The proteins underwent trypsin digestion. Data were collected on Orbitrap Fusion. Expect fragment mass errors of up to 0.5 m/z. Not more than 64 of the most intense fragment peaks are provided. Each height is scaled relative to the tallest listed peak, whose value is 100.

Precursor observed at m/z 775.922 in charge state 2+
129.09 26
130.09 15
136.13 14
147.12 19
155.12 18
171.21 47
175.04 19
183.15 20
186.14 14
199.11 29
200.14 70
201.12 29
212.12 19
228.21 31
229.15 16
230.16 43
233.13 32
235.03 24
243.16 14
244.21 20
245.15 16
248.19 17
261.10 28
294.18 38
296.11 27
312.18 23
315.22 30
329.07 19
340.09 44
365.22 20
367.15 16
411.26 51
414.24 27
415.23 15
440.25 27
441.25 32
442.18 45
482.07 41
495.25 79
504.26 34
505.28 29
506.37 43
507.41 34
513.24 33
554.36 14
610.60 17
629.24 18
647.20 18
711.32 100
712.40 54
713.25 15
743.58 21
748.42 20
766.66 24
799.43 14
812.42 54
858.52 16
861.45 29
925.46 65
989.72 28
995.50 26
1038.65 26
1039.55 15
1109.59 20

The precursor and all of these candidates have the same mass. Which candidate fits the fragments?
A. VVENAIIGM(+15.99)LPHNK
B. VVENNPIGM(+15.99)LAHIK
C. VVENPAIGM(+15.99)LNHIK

The answer is A, VVENAIIGM(+15.99)LPHNK.

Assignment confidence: confident, 99%
Peak labels: y1 (147.12) | y2 (261.10) | y4 (495.25) | y7 (812.42) | y8 (925.46) | y10 (1109.59) | b2 (199.11) | b4 (442.18) | b5 (513.24) | y1-H2O (129.09) | y2-H2O (243.16) | a2 (171.21) | a4 (414.24) | y9 or b10-H2O (1038.65)